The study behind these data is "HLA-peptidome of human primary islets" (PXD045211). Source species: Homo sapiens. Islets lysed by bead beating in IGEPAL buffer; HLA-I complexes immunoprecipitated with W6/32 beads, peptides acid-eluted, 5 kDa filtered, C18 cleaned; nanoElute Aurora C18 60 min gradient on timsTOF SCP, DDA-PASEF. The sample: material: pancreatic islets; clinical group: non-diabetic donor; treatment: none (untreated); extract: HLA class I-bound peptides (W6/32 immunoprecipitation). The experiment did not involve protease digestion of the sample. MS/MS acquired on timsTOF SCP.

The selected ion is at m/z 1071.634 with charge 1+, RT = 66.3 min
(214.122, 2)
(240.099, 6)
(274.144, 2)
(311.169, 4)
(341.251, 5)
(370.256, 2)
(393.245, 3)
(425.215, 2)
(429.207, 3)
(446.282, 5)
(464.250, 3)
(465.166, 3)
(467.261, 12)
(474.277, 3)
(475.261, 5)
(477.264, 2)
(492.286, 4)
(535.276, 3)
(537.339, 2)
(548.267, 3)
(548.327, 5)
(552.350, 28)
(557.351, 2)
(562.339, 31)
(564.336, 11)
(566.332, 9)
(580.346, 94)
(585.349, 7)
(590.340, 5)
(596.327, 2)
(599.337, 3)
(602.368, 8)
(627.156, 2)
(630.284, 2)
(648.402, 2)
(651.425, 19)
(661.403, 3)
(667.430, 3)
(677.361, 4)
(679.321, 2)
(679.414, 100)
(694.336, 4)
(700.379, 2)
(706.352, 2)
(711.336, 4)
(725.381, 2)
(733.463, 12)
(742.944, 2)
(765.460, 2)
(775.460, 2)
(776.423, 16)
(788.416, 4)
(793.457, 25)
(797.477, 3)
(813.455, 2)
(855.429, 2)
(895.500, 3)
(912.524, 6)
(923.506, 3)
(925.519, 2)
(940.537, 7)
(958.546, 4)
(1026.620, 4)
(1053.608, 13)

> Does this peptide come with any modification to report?
Yes, this peptide has cyclisation to pyroglutamate on the N-terminus.

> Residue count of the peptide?
The peptide is 9 residues long.

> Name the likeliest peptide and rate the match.
(-17.03)-QQVKLVNFI (0.99)

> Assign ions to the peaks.
internal-VN (214.12), b(2) (240.10), a(3) (311.17), internal-VKL (341.25), b(4) (467.26), y(4)-H2O (474.28), y(4)-NH3 (475.26), y(4) (492.29), a(5) (552.35), b(5)-H2O (562.34), b(5) (580.35), a(6) (651.43), b(6)-H2O (661.40), b(6) (679.41), y(6) (733.46), a(7) (765.46), b(7)-NH3 (776.42), b(7) (793.46), a(8) (912.52), b(8)-NH3 (923.51), b(8) (940.54), precursor-H2O (1053.61)

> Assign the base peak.
The ion observed at m/z 679.414 is b(6). It represents the first 6 residues (QQVKLV), charge 1+.

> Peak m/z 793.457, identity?
For m/z 793.457, the assignment is b(7): the first 7 residues (QQVKLVN), charge 1+.

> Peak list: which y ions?
y4 and y6.

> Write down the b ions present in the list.
b2, b4, b5, b6, b7 and b8.